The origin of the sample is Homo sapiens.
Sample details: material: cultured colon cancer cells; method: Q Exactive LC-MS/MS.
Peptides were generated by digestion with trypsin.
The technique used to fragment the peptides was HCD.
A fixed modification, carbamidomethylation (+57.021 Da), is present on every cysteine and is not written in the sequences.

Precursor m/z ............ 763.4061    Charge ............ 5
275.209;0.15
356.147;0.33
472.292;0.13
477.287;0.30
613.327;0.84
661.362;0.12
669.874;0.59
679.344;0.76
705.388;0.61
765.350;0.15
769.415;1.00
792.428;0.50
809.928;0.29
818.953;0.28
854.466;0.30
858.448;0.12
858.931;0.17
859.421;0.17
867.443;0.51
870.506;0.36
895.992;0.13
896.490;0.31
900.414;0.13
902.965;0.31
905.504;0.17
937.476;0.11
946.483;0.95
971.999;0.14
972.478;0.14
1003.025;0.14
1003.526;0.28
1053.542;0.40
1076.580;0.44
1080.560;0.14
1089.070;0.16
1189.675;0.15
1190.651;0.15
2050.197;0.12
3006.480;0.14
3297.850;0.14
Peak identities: b14^2 = 769.415 | y18^2 = 946.483 | b11^2 = 613.327 | y6 = 679.344 | b13^2 = 705.388 | b12^2 = 669.874 | y16^2 = 867.443 | y7 = 792.428 | y10 = 1076.580 | y20^2 = 1053.542 | b8 = 870.506 | int PEE = 356.147 | y17^2 = 902.965 | b17-NH3^2 = 896.490 | y4 = 477.287 | b16^2 = 854.466 | y15^2 = 809.928 | b15^2 = 818.953 | y19^2 M+1 = 1003.526 | y16-NH3^2 = 858.931 | y8 = 905.504 | y21^2 = 1089.070 | y11 = 1189.675 | y2 = 275.209 | y21-NH3^2 = 1080.560 | y19^2 = 1003.025 | b17-H2O^2 = 895.992 | b4 = 472.292 | b12-NH3^2 = 661.362 | y16-H2O^2 = 858.448 | y18-H2O^2 = 937.476
Ranked matches:
- KQSKPVTTPEEIAQVATISAN(+0.98)GDKEIGNIISDAMKK (very strong, 99%)
Calculated monoisotopic mass: 3811.9877 Da; Precursor error: +1.7 ppm; Share of listed intensity explained: 90%; Bond coverage: 20 of 35; Neutral mass: 3811.994 Da